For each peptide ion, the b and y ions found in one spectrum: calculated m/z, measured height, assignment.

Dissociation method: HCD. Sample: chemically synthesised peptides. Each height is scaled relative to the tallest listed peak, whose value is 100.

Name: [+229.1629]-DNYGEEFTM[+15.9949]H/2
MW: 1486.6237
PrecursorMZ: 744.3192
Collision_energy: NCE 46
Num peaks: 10
156.077 100 y1
303.112 3 y2
345.197 29 b1
404.160 1 y3
459.240 31 b2
622.303 15 b3
679.325 24 b4
808.367 32 b5
937.410 20 b6
1084.479 3 b7

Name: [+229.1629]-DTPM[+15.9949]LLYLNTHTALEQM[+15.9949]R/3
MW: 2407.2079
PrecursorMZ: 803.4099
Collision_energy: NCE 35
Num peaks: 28
175.119 33 y1
322.154 6 y2
345.197 33 b1
346.673 2 y5^2
446.245 58 b2
450.213 11 y3
501.245 12 y8^2
551.769 5 y9^2
579.255 7 y4
608.791 4 y10^2
690.333 100 b4
692.340 21 y5
746.864 4 y12^2
763.377 27 y6
823.427 5 b12^2
858.945 4 b13^2
864.424 40 y7
915.487 5 b14^2
916.501 69 b6
1001.483 17 y8
1079.564 35 b7
1102.531 10 y9
1117.555 5 b17^2
1192.649 11 b8
1216.574 14 y10
1306.691 10 b9
1329.658 6 y11
1407.739 6 b10

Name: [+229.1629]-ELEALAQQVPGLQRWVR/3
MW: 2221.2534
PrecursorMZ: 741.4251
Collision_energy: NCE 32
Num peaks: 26
175.119 100 y1
359.213 44 b1
429.259 29 y6^2
460.267 14 y3
472.297 14 b2
506.296 56 y8^2
555.830 11 y9^2
601.339 35 b3
619.859 5 y10^2
672.377 69 b4
683.889 9 y11^2
719.407 26 y12^2
775.949 10 y13^2
785.461 89 b5
811.468 41 y14^2
856.498 82 b6
857.510 24 y6
875.989 27 y15^2
882.004 12 b14^2
932.531 34 y16^2
975.044 17 b15^2
984.556 37 b7
1011.585 56 y8
1024.578 51 b16^2
1112.615 27 b8
1211.683 12 b9

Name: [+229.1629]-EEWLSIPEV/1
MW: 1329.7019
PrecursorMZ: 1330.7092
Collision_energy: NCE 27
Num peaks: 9
344.182 3 y3
359.213 3 b1
488.255 7 b2
674.335 11 b3
787.419 26 b4
874.451 51 b5
987.535 100 b6
1084.588 1 b7
1213.630 5 b8